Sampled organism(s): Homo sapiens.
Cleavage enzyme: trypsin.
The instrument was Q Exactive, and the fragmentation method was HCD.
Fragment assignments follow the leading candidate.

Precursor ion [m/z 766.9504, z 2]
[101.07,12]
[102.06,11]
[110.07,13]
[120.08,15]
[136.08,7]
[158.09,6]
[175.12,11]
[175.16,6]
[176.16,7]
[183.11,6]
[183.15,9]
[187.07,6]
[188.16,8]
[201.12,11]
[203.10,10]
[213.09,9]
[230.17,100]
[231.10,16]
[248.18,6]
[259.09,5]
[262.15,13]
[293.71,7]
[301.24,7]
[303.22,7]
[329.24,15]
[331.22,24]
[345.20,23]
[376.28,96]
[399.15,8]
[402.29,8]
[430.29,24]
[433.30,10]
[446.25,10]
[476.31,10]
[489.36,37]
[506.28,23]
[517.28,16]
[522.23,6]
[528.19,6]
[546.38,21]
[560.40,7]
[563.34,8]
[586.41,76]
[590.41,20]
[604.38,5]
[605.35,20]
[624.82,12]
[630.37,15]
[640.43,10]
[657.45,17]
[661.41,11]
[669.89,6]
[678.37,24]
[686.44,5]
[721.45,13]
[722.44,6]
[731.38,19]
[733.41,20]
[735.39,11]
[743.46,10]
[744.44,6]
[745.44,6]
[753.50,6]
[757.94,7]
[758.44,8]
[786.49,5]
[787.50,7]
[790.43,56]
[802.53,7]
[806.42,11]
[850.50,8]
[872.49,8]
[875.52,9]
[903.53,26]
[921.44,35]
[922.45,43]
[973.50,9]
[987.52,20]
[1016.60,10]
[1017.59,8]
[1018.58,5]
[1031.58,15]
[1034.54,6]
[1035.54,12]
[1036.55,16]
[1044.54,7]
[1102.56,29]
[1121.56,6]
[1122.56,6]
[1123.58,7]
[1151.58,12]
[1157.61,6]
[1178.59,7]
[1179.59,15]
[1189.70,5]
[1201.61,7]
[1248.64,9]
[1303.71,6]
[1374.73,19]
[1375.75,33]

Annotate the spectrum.
y1 376.28
y2 433.30
y3 546.38
y4 661.41
y6 903.53
b1 345.20
b2 446.25
b3 517.28
b4 630.37
b5 743.46
b6 872.49
b7 987.52
b9 1157.61
precursor-H2O²⁺ 757.94
precursor-NH3²⁺ 758.44
Imm-E 102.06
intact tag 230.17

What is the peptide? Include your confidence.
(+229.16)-DTALLEDLGK(+229.16) (prob. 99%)

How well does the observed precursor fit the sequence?
The calculated m/z comes out at 766.9504, for an error of 0.0 ppm.

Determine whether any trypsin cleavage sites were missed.
There are none.

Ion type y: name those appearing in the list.
y1, y2, y3, y4 and y6.

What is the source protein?
Methyltransferase-like 26 (METTL26, Q96S19), residues 171 to 180.